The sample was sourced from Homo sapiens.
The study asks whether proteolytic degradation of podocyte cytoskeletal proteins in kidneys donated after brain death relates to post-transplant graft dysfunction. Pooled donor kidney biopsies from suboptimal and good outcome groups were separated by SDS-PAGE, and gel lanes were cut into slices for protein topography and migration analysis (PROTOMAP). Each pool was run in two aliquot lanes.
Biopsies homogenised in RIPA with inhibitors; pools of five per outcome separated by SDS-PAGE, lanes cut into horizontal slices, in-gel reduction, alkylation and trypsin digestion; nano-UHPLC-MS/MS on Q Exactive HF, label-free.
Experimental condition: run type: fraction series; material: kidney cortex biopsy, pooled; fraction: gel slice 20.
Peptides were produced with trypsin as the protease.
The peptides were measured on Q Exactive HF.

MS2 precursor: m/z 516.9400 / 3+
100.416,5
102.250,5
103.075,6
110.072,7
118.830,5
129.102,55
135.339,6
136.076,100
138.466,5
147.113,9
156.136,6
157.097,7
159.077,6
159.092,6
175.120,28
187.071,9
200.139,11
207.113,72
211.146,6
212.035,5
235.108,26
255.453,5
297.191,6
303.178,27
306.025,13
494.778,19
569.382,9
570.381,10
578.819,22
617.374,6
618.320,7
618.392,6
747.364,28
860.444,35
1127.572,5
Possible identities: {"AYASPAKLESIDGAR": 0.99}
Mods: none; Calculated mass: 1547.7944 Da; Explained intensity: 67%; Protein match: Glutamine amidotransferase-like class 1 domain-containing protein 1 (GATD1, Q8NB37); Position in protein: 71-85; Species: Homo sapiens; Observed mass: 1547.798 Da; Order not fixed by the main ion series: A1-Y2, A3-S4, P5-A6, S10-D12, G13-A14
Assigned peaks: imm Y = 136.076, AS internal = 159.077, y1 = 175.120, AK internal = 200.139, a2 = 207.113, b2 = 235.108, PAK internal = 297.191, y3 = 303.178, y9^2+ = 494.778, y11^2+ = 578.819, y6 = 618.320, y7 = 747.364, y8 = 860.444